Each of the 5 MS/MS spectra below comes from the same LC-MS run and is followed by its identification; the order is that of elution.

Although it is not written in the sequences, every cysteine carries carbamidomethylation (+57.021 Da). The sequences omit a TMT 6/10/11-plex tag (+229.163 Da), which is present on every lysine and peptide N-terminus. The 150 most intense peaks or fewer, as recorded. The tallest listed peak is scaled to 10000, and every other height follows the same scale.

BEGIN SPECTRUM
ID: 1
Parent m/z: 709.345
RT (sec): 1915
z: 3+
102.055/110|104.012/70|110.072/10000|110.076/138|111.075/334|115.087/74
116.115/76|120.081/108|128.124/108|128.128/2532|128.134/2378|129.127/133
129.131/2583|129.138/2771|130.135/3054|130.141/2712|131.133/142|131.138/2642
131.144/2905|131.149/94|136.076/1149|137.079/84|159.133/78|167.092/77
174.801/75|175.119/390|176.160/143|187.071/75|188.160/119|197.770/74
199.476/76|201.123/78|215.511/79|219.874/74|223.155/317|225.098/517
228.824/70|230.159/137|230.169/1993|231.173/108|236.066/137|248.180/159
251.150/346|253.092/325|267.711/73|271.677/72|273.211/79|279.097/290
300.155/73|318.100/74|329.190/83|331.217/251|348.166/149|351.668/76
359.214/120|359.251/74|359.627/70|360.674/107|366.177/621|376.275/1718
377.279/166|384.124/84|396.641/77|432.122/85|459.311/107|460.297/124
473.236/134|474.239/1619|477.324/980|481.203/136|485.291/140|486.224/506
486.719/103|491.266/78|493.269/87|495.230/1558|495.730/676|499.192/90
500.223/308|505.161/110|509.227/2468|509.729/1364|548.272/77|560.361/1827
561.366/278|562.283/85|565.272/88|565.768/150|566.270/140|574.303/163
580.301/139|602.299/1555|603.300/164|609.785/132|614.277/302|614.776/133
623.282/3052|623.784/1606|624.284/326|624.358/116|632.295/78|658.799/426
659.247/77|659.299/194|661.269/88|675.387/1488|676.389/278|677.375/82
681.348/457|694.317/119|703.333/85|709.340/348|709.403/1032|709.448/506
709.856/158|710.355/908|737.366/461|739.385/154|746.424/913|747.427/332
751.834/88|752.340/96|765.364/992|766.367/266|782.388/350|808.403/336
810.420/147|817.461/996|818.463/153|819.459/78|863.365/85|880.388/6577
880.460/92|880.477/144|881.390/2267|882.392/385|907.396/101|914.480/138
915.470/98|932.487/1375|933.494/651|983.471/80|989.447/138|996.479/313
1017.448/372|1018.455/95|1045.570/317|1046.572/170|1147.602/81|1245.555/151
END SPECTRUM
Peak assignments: y1 +K 376.275, y2 +T 477.324, y3 +M(+15.99) 624.358, y4 +D 739.385, y5 +A 810.420, y7 +DA 996.479, b1 +E 359.214, b2 +D 474.239, b3 +Q 602.299, b4 +Y 765.364, b5 +D 880.388, b6 +H 1017.448, b6^2 509.227, b7^2 +L 565.768, b8 +D 1245.555, b8^2 623.282, b9^2 +A 658.799, b10^2 +A 694.317, b11^2 +D 751.834, y1-NH3 359.251, y2-H2O 459.311, y2-NH3 460.297, y2-H2O^2 230.159, y3-CH4SO 560.361, y4-CH4SO 675.387, y5-CH4SO 746.424, y6-CH4SO 817.461, y7-CH4SO 932.487, y8-CH4SO 1045.570, b5-NH3 863.365, b6-H2O^2 500.223, b8-H2O^2 614.277, a1 331.217, a3 574.303, a4 737.366, a6 989.447, p-H2O^3 703.333, p^3 709.340, int. DA 187.071, int. HL-CO 223.155, int. DH-CO 225.098, int. HL 251.150, int. DH 253.092, int. YD 279.097, int. LDA 300.155, int. DHL 366.177, int. DHLD 481.203, imm. E 102.055, imm. H 110.072, imm. Y 136.076, intact tag 230.169, reporter 128.124, reporter 128.128, reporter 128.134, reporter 129.127, reporter 129.131, reporter 129.138, reporter 130.135, reporter 130.141, reporter 131.133, reporter 131.138, reporter 131.144, reporter 131.149, imm. H isotope 111.075, imm. Y isotope 137.079, intact tag isotope 231.173, y1 isotope 377.279, b6^2 isotope 509.729, y3-CH4SO isotope 561.366, b7^2 isotope 566.270, b3 isotope 603.300, b8-H2O^2 isotope 614.776, b8^2 isotope 623.784, b8^2 2nd isotope 624.284, b9^2 isotope 659.299, y4-CH4SO isotope 676.389, y5-CH4SO isotope 747.427, b11^2 isotope 752.340, b4 isotope 766.367, y6-CH4SO isotope 818.463, y6-CH4SO 2nd isotope 819.459, b5 isotope 881.390, b5 2nd isotope 882.392, y7-CH4SO isotope 933.494, b6 isotope 1018.455, y8-CH4SO isotope 1046.572
Top candidate: EDQYDHLDAADM(+15.99)TK
Estimated confidence: near certain, 99%

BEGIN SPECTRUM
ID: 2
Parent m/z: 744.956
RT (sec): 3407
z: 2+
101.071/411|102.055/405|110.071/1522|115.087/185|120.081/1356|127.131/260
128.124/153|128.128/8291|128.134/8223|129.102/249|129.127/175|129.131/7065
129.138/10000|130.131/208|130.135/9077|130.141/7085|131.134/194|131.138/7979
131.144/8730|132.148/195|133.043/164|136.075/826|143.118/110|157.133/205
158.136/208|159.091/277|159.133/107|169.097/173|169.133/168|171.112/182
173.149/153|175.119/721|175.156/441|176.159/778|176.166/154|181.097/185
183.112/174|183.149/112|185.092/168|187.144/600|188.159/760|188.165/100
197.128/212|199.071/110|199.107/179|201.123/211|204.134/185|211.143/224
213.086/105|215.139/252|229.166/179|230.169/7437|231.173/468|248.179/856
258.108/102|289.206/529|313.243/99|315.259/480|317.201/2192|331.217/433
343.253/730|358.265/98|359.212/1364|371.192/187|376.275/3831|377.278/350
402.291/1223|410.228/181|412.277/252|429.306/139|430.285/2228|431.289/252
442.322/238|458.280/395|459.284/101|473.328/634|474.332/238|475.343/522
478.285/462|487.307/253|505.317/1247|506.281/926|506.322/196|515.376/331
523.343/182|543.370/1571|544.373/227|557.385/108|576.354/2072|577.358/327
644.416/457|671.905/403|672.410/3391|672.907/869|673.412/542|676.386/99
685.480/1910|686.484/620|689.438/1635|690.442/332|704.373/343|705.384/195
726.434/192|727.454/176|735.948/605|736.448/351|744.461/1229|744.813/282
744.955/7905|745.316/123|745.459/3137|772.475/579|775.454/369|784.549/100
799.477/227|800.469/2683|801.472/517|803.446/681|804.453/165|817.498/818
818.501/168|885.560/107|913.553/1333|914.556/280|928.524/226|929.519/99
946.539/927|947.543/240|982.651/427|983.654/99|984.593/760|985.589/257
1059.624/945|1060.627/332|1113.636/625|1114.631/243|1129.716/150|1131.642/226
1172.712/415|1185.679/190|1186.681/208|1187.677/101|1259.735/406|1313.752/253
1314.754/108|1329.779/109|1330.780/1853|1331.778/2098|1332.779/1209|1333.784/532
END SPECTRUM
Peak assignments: y1 +K 376.275, y2 +E 505.317, y3 +A 576.354, y4 +L 689.438, y5 +Q 817.498, y6 +E 946.539, y7 +L 1059.624, y8 +I 1172.712, b1 +S 317.201, b2 +I 430.285, b3 +L 543.370, b4 +E 672.410, b5 +Q 800.469, b6 +L 913.553, b7 +A 984.593, b8 +E 1113.636, y1-H2O 358.265, y2-H2O 487.307, y6-H2O 928.524, b2-H2O 412.277, a1 289.206, a2 402.291, a3 515.376, a4 644.416, a5 772.475, a6 885.560, p-H2O^2 735.948, p^2 744.955, int. EQ 258.108, int. LEQ 371.192, imm. Q 101.071, imm. E 102.055, intact tag 230.169, reporter 127.131, reporter 128.124, reporter 128.128, reporter 128.134, reporter 129.127, reporter 129.131, reporter 129.138, reporter 130.131, reporter 130.135, reporter 130.141, reporter 131.134, reporter 131.138, reporter 131.144, reporter isotope 132.148, intact tag isotope 231.173, y1 isotope 377.278, b2 isotope 431.289, y2 isotope 506.322, b3 isotope 544.373, y3 isotope 577.358, b4 isotope 673.412, y4 isotope 690.442, p-H2O^2 isotope 736.448, p^2 isotope 745.459, b5 isotope 801.472, y5 isotope 818.501, b6 isotope 914.556, y6 isotope 947.543, b7 isotope 985.589, y7 isotope 1060.627, b8 isotope 1114.631
Top candidate: SILEQLAEK
Estimated confidence: near certain, 99%

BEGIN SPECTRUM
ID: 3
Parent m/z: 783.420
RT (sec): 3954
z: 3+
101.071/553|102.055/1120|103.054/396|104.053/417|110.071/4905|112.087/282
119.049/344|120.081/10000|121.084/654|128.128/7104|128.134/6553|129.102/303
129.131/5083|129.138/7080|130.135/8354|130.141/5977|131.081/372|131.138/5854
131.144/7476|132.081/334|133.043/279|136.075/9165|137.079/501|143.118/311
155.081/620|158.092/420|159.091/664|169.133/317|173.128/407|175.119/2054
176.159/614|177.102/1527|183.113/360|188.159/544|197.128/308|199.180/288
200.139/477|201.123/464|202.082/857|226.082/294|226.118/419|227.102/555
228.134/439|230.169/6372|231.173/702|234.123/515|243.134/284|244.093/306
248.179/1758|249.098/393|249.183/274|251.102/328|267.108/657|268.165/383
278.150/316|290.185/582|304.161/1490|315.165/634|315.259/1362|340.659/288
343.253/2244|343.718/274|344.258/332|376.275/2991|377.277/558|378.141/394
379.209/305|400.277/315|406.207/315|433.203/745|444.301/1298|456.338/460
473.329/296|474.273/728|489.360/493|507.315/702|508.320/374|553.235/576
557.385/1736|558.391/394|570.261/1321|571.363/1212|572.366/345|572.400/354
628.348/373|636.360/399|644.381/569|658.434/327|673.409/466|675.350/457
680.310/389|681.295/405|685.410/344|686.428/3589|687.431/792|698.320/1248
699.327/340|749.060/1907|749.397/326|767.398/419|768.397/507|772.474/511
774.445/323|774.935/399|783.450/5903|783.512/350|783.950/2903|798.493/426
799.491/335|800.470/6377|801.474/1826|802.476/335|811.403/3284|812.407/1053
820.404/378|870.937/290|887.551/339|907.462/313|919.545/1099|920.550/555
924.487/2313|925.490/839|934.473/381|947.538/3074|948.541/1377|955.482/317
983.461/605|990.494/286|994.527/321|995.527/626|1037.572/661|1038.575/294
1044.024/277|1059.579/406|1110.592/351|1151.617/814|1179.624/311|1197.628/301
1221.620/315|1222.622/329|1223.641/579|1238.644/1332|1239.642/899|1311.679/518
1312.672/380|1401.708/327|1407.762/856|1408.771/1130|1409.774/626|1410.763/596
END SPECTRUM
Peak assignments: y1 +R 175.119, y2 +E 304.161, y3 +E 433.203, y4 +H 570.261, y5 +Q 698.320, y6 +L 811.403, y6^2 406.207, y7 +I 924.487, y8 +L 1037.572, y9 +N 1151.617, y10 +S 1238.644, y11 +Y 1401.708, b1 +L 343.253, b2 +T 444.301, b3 +L 557.385, b4 +E 686.428, b5 +N 800.470, b6 +F 947.538, b7 +Y 1110.592, b8 +S 1197.628, b9 +N 1311.679, y1-NH3 158.092, y4-NH3 553.235, y5-H2O 680.310, y5-NH3 681.295, y5-H2O^2 340.659, y7-NH3 907.462, y10-NH3 1221.620, b8-H2O 1179.624, a1 315.259, a4 658.434, a5 772.474, a6 919.545, int. NL-CO 200.139, int. SN 202.082, int. EN-H2O 226.082, int. NL 228.134, int. LE 243.134, int. EN 244.093, int. HE-H2O 249.098, int. YS 251.102, int. HE 267.108, int. SNL 315.165, int. LQH 379.209, imm. Q 101.071, imm. E 102.055, imm. H 110.071, imm. R-NH3 112.087, imm. F 120.081, imm. Y 136.075, intact tag 230.169, reporter 128.128, reporter 128.134, reporter 129.131, reporter 129.138, reporter 130.135, reporter 130.141, reporter 131.138, reporter 131.144, imm. F isotope 121.084, imm. Y isotope 137.079, intact tag isotope 231.173, b1 isotope 344.258, b3 isotope 558.391, b4 isotope 687.431, y5 isotope 699.327, b5 isotope 801.474, b5 2nd isotope 802.476, y6 isotope 812.407, a6 isotope 920.550, y7 isotope 925.490, b6 isotope 948.541, y8 isotope 1038.575, y10-NH3 isotope 1222.622, y10 isotope 1239.642, b9 isotope 1312.672
Top candidate: LTLENFYSNLILQHEER
Estimated confidence: near certain, 99%
Probable co-eluting peptide: ILDNLMEMK, charge 2, m/z 782.95; its peaks: y1 376.275, b2 456.338, y2 507.315, b3 571.363, y3 636.360, b4 685.410, y4 767.398, b5 798.493, y6 994.527

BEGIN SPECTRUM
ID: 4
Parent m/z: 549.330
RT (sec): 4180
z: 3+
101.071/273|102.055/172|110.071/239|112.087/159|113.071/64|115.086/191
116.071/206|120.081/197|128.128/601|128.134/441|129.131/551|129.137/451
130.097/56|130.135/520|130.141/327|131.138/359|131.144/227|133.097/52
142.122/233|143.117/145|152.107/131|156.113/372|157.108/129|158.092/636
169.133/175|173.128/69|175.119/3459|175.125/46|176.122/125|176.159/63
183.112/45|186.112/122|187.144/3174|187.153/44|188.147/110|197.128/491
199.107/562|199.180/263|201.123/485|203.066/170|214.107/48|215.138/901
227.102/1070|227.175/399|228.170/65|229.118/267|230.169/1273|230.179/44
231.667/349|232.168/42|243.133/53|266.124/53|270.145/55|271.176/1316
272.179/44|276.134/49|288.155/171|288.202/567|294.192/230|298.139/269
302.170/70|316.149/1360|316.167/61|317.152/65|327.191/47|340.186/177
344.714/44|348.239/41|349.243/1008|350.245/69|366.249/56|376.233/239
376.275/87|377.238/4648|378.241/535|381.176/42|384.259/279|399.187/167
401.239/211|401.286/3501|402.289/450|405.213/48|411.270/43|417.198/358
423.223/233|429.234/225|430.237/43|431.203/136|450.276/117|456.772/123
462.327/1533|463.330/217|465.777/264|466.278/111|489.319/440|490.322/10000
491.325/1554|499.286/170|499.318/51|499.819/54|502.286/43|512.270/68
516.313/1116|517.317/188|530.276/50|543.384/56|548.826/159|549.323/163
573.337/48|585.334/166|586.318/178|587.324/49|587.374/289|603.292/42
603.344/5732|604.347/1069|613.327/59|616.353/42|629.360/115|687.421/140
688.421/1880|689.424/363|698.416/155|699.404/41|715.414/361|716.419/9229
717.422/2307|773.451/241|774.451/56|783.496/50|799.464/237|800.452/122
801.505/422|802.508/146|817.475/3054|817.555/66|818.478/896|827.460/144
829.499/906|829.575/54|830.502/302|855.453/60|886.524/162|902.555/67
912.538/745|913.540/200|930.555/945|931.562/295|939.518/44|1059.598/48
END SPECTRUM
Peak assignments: y1 +R 175.119, y2 +L 288.202, y3 +I 401.286, y4 +D 516.313, y5 +S 603.344, y7 +TI 817.475, y9 +EI 1059.598, b1 +F 377.238, b2 +I 490.322, b3 +P 587.374, b4 +E 716.419, b5 +I 829.499, b6 +T 930.555, y1-H2O 157.108, y1-NH3 158.092, y2-NH3 271.176, y3-NH3 384.259, y4-NH3 499.286, y5-H2O 585.334, y5-NH3 586.318, y6-NH3 699.404, y7-H2O 799.464, y7-NH3 800.452, b6-H2O 912.538, a1 349.243, a2 462.327, a4 688.421, a5 801.505, a6 902.555, int. IS-CO 173.128, int. IS-H2O 183.112, int. IT-CO 187.144, int. IT-H2O 197.128, int. PE-CO 199.107, int. IL-CO 199.180, int. IS 201.123, int. SD 203.066, int. IT 215.138, int. PE 227.102, int. IL 227.175, int. DI 229.118, int. EI 243.133, int. ISD-H2O 298.139, int. TIS 302.170, int. ISD 316.149, int. IPE 340.186, int. TISD 417.198, int. ISDI 429.234, imm. E 102.055, imm. R-NH3 112.087, imm. F 120.081, intact tag 230.169, reporter 128.128, reporter 128.134, reporter 129.131, reporter 129.137, reporter 130.135, reporter 130.141, reporter 131.138, reporter 131.144, y1 isotope 176.122, int. IT-CO isotope 188.147, y2-NH3 isotope 272.179, int. ISD isotope 317.152, a1 isotope 350.245, b1 isotope 378.241, y3 isotope 402.289, int. ISDI isotope 430.237, a2 isotope 463.330, b2 isotope 491.325, y4 isotope 517.317, y5-NH3 isotope 587.324, y5 isotope 604.347, a4 isotope 689.424, b4 isotope 717.422, a5 isotope 802.508, y7 isotope 818.478, b5 isotope 830.502, b6-H2O isotope 913.540, b6 isotope 931.562
Top candidate: FIPEITISDILR
Estimated confidence: near certain, 99%

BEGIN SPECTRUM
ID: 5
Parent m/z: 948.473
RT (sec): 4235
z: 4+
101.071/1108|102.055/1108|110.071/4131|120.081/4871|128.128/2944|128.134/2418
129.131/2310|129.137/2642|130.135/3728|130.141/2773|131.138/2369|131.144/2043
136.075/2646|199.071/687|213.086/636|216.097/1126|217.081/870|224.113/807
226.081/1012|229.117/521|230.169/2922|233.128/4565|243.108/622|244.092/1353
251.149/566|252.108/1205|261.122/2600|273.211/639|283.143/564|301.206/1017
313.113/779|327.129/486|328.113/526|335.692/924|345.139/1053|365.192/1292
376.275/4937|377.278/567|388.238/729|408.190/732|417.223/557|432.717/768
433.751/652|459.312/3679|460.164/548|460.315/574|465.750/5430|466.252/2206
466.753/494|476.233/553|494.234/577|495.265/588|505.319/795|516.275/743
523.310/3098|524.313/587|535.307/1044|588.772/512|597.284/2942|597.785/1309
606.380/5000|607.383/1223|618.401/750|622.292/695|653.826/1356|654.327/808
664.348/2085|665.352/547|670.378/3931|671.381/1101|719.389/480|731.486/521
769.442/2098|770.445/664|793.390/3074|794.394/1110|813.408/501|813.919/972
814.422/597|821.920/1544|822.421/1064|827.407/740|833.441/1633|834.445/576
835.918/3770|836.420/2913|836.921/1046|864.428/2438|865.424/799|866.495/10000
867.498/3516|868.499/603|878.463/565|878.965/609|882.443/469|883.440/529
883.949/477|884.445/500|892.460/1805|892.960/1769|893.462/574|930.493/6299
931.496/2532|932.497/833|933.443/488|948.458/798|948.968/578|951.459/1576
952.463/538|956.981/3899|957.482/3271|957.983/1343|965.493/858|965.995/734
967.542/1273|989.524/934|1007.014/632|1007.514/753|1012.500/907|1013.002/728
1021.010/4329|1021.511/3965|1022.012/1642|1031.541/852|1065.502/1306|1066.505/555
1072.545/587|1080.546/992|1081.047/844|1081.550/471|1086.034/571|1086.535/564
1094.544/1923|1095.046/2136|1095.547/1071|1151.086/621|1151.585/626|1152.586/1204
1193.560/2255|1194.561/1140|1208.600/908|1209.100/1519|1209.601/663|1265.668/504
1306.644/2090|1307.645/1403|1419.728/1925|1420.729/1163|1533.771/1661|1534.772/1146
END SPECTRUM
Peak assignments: y1 +K 376.275, y2 +M(+15.99) 523.310, y3 +F 670.378, y3^2 335.692, y4 +Y 833.441, y4^2 417.223, y5 +P 930.493, y5^2 465.750, y6 +T 1031.541, y6^2 516.275, b1 +A 301.206, b2 +S 388.238, b3 +F 535.307, b4 +E 664.348, b5 +E 793.390, b6 +A 864.428, b7 +S 951.459, b8 +N 1065.502, b9 +Q 1193.560, b10 +L 1306.644, b11 +I 1419.728, b12 +N 1533.771, b13^2 +H 835.918, b14^2 +I 892.460, b15^2 +E 956.981, b16^2 +Q 1021.010, b17^2 +F 1094.544, b18^2 +L 1151.086, b19^2 +D 1208.600, y2-CH4SO 459.312, y3-CH4SO 606.380, y4-CH4SO 769.442, y5-CH4SO 866.495, y5-CH4SO^2 433.751, y6-CH4SO 967.542, b7-H2O 933.443, b13-NH3^2 827.407, b16-NH3^2 1012.500, b17-NH3^2 1086.034, a1 273.211, int. DT-H2O 199.071, int. TN 216.097, int. DT 217.081, int. NH-CO 224.113, int. NE-H2O 226.081, int. LD 229.117, int. PY-CO 233.128, int. NQ 243.108, int. NE 244.092, int. HI 251.149, int. NH 252.108, int. PY 261.122, int. TNE-H2O 327.129, int. TNE 345.139, int. INH 365.192, int. PYF 408.190, int. DTNE 460.164, int. NHIE 494.234, imm. Q 101.071, imm. E 102.055, imm. H 110.071, imm. F 120.081, imm. Y 136.075, intact tag 230.169, reporter 128.128, reporter 128.134, reporter 129.131, reporter 129.137, reporter 130.135, reporter 130.141, reporter 131.138, reporter 131.144, y1 isotope 377.278, y2-CH4SO isotope 460.315, y5^2 isotope 466.252, y5^2 2nd isotope 466.753, y2 isotope 524.313, y3-CH4SO isotope 607.383, b4 isotope 665.352, y3 isotope 671.381, y4-CH4SO isotope 770.445, b5 isotope 794.394, y4 isotope 834.445, b13^2 isotope 836.420, b13^2 2nd isotope 836.921, b6 isotope 865.424, y5-CH4SO isotope 867.498, y5-CH4SO 2nd isotope 868.499, b14^2 isotope 892.960, b14^2 2nd isotope 893.462, y5 isotope 931.496, y5 2nd isotope 932.497, b7 isotope 952.463, b15^2 isotope 957.482, b15^2 2nd isotope 957.983, b16-NH3^2 isotope 1013.002, b16^2 isotope 1021.511, b16^2 2nd isotope 1022.012, b8 isotope 1066.505, b17-NH3^2 isotope 1086.535, b17^2 isotope 1095.046, b17^2 2nd isotope 1095.547, b18^2 isotope 1151.585, b9 isotope 1194.561, b19^2 isotope 1209.100, b19^2 2nd isotope 1209.601, b10 isotope 1307.645, b11 isotope 1420.729, b12 isotope 1534.772
Top candidate: ASFEEASNQLINHIEQFLDTNETPYFM(+15.99)K
Estimated confidence: near certain, 99%

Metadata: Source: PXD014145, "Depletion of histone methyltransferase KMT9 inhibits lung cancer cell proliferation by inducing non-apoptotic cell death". Taxon: Homo sapiens. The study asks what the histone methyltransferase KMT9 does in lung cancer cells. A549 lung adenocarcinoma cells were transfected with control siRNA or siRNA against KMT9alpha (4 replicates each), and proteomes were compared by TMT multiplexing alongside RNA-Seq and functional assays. Sample conditions: strain: A549; material: cells; time: 3 days after transfection; medium: DMEM with 10% fetal calf serum; mixed conditions: siControl and siKMT9alpha knock-down, 4 replicates each. For digestion, trypsin was used. Note that the data were acquired on Q Exactive with HCD fragmentation.